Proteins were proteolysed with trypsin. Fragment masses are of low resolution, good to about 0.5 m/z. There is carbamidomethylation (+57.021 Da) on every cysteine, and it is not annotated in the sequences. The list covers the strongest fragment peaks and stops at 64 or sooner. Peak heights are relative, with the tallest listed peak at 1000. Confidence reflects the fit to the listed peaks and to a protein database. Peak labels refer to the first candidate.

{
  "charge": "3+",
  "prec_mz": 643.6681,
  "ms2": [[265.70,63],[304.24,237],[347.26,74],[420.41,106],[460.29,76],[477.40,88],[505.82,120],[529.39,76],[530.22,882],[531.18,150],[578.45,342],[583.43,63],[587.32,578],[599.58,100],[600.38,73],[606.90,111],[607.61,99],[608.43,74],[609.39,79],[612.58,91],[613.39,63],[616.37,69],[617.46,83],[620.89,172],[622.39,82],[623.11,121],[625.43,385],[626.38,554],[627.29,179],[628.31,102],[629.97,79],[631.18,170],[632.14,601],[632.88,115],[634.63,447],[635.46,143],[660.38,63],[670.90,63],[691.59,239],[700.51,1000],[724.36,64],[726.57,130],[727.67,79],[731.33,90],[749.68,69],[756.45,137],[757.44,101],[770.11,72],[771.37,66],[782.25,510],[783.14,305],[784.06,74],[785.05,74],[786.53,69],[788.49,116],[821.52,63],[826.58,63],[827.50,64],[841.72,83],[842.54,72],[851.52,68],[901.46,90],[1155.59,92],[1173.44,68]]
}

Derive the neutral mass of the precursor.
With 1.00728 as the proton mass, (m/z − 1.00728) × 3 = 1927.982 Da.

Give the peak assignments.
304.24 = y2 +ER, 530.22 = y4 +PE, 265.70 = y4^2+, 756.45 = y6 +LL, 347.26 = b2 +WC, 460.29 = b3 +L, 660.38 = b5 +SL, 731.33 = b6 +A, 788.49 = b7 +G, 901.46 = b8 +L, 1173.44 = b11 +GNT, 587.32 = b11^2+, 700.51 = b13^2+ +LL, 477.40 = y8-18^2+, 505.82 = y9-18^2+, 726.57 = y14-18^2+, 529.39 = b4-18, 1155.59 = b11-18, 578.45 = b11-18^2+, 626.38 = y5-17 or y12-18^2+, 531.18 = y4 isotope

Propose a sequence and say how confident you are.
WCLSLAGLGNTLLPEER 99%

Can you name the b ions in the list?
b2, b3, b5, b6, b7, b8, b11 and b13.

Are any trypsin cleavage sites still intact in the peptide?
None were missed.

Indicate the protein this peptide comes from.
Mitochondrial pyruvate carrier (CGI_10008374, K1P7B3), residues 78 to 94 (shared; other genes: 1).

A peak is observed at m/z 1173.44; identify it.
At m/z 1173.44 the ion is b11, which denotes the first 11 residues (WCLSLAGLGNT), charge 1+.